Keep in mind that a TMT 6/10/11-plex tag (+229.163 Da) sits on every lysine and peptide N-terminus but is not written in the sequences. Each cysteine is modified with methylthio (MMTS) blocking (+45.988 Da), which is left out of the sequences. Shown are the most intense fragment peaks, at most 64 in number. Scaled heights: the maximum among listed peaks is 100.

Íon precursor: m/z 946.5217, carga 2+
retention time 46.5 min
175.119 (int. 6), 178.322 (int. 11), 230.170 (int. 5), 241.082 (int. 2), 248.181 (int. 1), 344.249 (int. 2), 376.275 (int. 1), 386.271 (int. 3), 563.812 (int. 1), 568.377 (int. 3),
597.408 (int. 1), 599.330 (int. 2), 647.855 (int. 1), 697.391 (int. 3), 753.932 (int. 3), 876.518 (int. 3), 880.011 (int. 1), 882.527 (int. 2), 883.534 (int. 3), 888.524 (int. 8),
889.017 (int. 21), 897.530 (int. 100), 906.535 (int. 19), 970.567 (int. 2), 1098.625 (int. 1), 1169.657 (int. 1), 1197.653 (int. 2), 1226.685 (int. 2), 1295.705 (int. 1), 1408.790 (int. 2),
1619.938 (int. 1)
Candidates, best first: {"RLS[+79.9663]QQSASGAPVLLR": "high"}
Chemical formula: C75[13C]4H140N24[15N]O26P
Calculated mass: 1891.0244 Da
Mass error: +2.4 ppm
Backbone bonds with an ion: 7 of 14
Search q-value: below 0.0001
Organism: Mus musculus
Measured neutral mass: 1891.029 Da
Fragment annotation: y1 at 175.119; y5 at 597.408; y9 at 883.534; y10 at 970.567; y11 at 1098.625; y12 at 1226.685; b1 at 386.271; y13-98 at 1295.705; y14-98 at 1408.790; b3-98 at 568.377; b9-98^2 at 563.812; b10-98 at 1197.653; b10-98^2 at 599.330; b11-98^2 at 647.855; b12-98^2 at 697.391; b13-98^2 at 753.932; b14-98 at 1619.938; prec-98^2 at 897.530; tag ion at 230.170

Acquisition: Taxonomy: Mus musculus. The proteins had been digested by trypsin. Instrument | Orbitrap Fusion Lumos.